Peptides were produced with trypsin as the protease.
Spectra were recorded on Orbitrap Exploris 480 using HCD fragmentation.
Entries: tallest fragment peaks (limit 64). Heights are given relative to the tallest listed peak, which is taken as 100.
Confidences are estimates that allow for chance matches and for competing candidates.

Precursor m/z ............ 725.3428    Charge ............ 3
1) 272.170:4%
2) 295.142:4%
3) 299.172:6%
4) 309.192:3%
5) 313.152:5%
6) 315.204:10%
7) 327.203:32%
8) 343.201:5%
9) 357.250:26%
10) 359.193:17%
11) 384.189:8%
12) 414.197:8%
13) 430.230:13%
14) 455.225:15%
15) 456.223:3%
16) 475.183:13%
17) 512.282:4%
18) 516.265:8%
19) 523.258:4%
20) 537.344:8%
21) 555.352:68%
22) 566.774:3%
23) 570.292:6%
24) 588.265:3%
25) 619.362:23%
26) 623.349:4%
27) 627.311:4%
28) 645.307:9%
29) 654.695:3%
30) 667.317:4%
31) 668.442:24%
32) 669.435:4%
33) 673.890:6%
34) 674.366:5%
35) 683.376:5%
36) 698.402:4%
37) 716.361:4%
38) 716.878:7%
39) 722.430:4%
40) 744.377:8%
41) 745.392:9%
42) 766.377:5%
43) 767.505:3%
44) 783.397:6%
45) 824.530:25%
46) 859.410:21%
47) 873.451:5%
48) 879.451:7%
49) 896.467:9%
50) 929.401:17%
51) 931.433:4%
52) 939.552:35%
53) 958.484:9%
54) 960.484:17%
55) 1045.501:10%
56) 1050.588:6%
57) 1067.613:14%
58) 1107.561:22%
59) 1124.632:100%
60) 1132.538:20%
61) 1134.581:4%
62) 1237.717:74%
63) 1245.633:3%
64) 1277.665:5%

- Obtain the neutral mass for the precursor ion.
  With 1.00728 as the proton mass, (m/z − 1.00728) × 3 = 2173.007 Da.

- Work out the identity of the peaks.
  [(295.14, "b3-H2O"), (313.15, "b3"), (384.19, "b4"), (455.23, "b5"), (516.27, "y4"), (523.26, "y9²⁺"), (566.77, "y10²⁺"), (627.31, "y5-H2O"), (645.31, "y5"), (667.32, "b7"), (744.38, "y6"), (859.41, "y7"), (929.40, "b9"), (931.43, "y17²⁺"), (958.48, "y8"), (1045.50, "y9"), (1132.54, "y10"), (1245.63, "y11")]

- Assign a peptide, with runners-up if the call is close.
  1) PSQAAPDFDISSVDVEGFHR [99%]
Probable second peptide in the scan: NVLGQDGVIPTPIK [z=2] - b3 327.20, y3 357.25, b5 512.28, y5 555.35, y7 767.51, b8 783.40, y8 824.53, y9 939.55, y10 1067.61, y11 1124.63, y12 1237.72